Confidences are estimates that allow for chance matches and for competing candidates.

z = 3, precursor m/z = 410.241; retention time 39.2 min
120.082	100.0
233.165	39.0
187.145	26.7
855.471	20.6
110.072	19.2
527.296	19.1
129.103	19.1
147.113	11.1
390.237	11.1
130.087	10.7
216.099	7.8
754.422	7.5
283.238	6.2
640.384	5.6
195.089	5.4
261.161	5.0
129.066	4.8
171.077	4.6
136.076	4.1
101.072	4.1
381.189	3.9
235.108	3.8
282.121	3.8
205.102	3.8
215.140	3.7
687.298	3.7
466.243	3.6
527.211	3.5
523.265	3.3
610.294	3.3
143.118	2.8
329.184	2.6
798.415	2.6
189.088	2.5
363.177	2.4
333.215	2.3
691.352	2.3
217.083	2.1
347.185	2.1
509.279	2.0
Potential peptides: {"LFITNIHGSVK": 0.99}
Theoretical neutral mass: 1227.6976 Da; Explained intensity: 84%; Backbone bonds with an ion: 8 of 10; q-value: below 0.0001; Measured neutral mass: 1227.701 Da; Stretches of unproven order: L1-F2, S9-V10
What each peak is: immonium H 110.07 | immonium F 120.08 | y1-H2O 129.10 | y1-NH3 130.09 | y1 147.11 | IT-CO internal 187.15 | HG internal 195.09 | IT internal 215.14 | TN internal 216.10 | a2 233.17 | b2 261.16 | HGS internal 282.12 | ITN internal 329.18 | y3 333.22 | HGSV internal 381.19 | y4 390.24 | TNIH internal 466.24 | y5-H2O 509.28 | y5 527.30 | y6 640.38 | y7 754.42 | y8 855.47

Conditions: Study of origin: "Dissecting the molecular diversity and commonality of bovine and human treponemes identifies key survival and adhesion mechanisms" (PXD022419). Digestion enzyme: trypsin. The peptides were measured on Q Exactive.